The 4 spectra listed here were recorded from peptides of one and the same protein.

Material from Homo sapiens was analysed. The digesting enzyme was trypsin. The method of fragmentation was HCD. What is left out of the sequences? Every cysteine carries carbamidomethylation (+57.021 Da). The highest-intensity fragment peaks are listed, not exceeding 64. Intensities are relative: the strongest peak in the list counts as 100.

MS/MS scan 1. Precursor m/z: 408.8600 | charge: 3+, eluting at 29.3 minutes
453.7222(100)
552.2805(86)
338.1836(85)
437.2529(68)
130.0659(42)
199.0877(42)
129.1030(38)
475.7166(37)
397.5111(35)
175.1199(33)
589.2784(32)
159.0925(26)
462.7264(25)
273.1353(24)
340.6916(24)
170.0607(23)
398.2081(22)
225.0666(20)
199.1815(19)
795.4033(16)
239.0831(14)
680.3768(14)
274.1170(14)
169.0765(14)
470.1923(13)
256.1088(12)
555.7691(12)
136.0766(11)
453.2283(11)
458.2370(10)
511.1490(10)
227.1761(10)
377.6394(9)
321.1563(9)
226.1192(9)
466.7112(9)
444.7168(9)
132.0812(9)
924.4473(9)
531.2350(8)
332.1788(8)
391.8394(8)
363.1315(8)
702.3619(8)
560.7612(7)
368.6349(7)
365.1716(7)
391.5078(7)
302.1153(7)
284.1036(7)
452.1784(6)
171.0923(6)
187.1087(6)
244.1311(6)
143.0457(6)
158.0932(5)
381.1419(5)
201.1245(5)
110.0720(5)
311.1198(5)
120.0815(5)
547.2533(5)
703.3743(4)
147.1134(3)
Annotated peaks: y1 +R at 175.1199; y2 +Y at 338.1836; y3 +V at 437.2529; y4 +D at 552.2805; y5 +K at 680.3768; y5^2 at 340.6916; y6 +D at 795.4033; y6^2 at 398.2081; y7 +Q(+0.98) at 924.4473; y7^2 at 462.7264; y8^2 +W at 555.7691; y1-NH3 at 158.0932; y2-NH3 at 321.1563; y5-NH3^2 at 332.1788; y7-H2O^2 at 453.7222; y8-NH3^2 at 547.2533; b2-NH3 at 284.1036; a2 at 273.1353; DK internal at 244.1311; Imm-Y at 136.0766; Imm-W at 159.0925
Suggested sequence: NWQ(+0.98)DKDVYR 0.90

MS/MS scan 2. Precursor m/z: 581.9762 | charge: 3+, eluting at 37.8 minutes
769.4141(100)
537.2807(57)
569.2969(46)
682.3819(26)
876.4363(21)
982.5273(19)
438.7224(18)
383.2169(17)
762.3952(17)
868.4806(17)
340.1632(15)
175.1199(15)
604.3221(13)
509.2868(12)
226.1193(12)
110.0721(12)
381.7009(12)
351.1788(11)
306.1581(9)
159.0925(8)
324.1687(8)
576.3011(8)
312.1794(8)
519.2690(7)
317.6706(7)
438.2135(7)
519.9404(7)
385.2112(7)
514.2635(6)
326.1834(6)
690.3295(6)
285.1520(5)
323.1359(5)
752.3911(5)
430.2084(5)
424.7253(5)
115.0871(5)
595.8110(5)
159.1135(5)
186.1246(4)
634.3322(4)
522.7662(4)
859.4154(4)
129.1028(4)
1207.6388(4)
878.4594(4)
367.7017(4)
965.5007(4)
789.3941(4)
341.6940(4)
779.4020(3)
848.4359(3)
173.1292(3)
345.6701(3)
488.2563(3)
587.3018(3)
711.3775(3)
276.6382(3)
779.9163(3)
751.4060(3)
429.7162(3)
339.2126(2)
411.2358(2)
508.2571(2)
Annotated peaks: y1 +R at 175.1199; y2 +H at 312.1794; y3 +A at 383.2169; y4 +W at 569.2969; y4^2 at 285.1520; y5 +L at 682.3819; y5^2 at 341.6940; y6 +S at 769.4141; y6^2 at 385.2112; y7 +V at 868.4806; y8 +N at 982.5273; y10 +PQ at 1207.6388; y10^2 at 604.3221; y14^2 at 779.4020; y14^3 at 519.9404; b3 +SVH at 324.1687; b5 +GG at 438.2135; b6 +V at 537.2807; b7 +P at 634.3322; b7^2 at 317.6706; b8 +Q at 762.3952; b8^2 at 381.7009; b9 +N at 876.4363; b9^2 at 438.7224; b10^2 +V at 488.2563; y4-NH3^2 at 276.6382; y6-H2O at 751.4060; y6-NH3 at 752.3911; y8-NH3 at 965.5007; y10-NH3^2 at 595.8110; b3-H2O at 306.1581; b6-H2O at 519.2690; b9-NH3 at 859.4154; b9-H2O^2 at 429.7162; b9-NH3^2 at 430.2084; b11-H2O^2 at 522.7662; a2 at 159.1135; a6 at 509.2868; a9 at 848.4359; precursor-NH3^3 at 576.3011; PQ internal at 226.1193; PQN internal at 340.1632; VHGG internal at 351.1788; Imm-H at 110.0721; Imm-W at 159.0925
Suggested sequence: SVHGGVPQNVSLWAHR 0.99

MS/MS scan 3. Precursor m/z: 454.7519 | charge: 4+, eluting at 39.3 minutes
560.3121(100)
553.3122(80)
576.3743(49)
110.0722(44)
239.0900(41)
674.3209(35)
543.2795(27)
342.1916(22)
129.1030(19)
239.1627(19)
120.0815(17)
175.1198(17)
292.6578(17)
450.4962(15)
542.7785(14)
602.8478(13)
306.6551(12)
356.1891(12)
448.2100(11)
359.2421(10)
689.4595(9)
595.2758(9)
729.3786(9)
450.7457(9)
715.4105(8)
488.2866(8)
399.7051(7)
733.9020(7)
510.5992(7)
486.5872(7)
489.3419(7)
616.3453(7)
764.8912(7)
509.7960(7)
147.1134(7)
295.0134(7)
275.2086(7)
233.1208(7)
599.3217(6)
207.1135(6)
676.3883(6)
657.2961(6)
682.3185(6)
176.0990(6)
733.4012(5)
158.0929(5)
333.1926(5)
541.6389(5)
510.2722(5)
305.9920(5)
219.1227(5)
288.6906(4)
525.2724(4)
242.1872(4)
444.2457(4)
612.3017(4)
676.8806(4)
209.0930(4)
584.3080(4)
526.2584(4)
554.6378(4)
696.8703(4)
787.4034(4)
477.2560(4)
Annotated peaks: y1 +R at 175.1198; y3 +AL at 359.2421; y4 +E at 488.2866; y5 +Q at 616.3453; y6 +V at 715.4105; y8^2 +FR at 509.7960; y9^2 +S at 553.3122; y10^2 +V at 602.8478; y11^2 +F at 676.3883; y12^2 +N at 733.4012; y14^3 +GR at 560.3121; b3^2 +HGR at 176.0990; b4^2 +N at 233.1208; b5 +F at 612.3017; b5^2 at 306.6551; b6^2 +V at 356.1891; b7^2 +S at 399.7051; b12^2 at 729.3786; b12^3 at 486.5872; b13^2 +A at 764.8912; b13^3 at 510.2722; y1-NH3 at 158.0929; y5-NH3 at 599.3217; b4-NH3 at 448.2100; b5-NH3 at 595.2758; b9-NH3^2 at 542.7785; a5 at 584.3080; precursor-NH3^4 at 450.4962; Imm-H at 110.0722; Imm-F at 120.0815; precursor-NH3^4+i at 450.7457; y12^2+i at 733.9020
Suggested sequence: HGRNFVSFRVQEALR 0.99

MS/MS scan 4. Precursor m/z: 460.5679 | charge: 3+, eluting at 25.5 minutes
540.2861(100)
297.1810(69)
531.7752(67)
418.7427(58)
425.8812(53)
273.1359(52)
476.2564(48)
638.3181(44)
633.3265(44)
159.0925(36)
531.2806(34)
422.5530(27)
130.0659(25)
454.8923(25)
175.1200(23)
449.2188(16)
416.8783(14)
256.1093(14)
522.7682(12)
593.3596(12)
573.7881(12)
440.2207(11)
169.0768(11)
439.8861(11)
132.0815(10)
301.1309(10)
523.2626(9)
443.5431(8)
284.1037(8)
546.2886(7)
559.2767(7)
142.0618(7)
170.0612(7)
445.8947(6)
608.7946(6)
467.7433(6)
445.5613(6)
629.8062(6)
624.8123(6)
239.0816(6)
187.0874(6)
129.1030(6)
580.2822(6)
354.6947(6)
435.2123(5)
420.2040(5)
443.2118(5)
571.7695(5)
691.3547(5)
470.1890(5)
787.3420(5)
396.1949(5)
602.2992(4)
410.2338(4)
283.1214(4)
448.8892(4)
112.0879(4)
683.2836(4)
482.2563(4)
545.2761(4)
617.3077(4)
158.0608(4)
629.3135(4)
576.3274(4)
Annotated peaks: y1 +R at 175.1200; y4 +VYR at 593.3596; y4^2 at 297.1810; y5^2 +D at 354.6947; y6^2 +K at 418.7427; y7^2 +D at 476.2564; y8^2 +Q at 540.2861; y9^2 +W at 633.3265; y9^3 at 422.5530; b2 +NW at 301.1309; b6 at 787.3420; y4-NH3 at 576.3274; y5-NH3 at 691.3547; y6-NH3^2 at 410.2338; y7-NH3^2 at 467.7433; y8-H2O^2 at 531.2806; y8-NH3^2 at 531.7752; y9-NH3^2 at 624.8123; b2-H2O at 283.1214; b2-NH3 at 284.1037; a2 at 273.1359; precursor-NH3^3 at 454.8923; Imm-R-NH3 at 112.0879; Imm-W at 159.0925
Suggested sequence: NWQDKDVYRR 0.99

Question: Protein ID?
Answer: Hyaluronidase-2 (HYAL2, Q12891).

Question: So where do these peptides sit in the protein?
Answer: SVHGGVPQNVSLWAHR (95-110), NWQDKDVYR (144-152), NWQDKDVYRR (144-153), HGRNFVSFRVQEALR (263-277).

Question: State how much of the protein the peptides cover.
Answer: Coverage by residue: 41 of 473 (9%).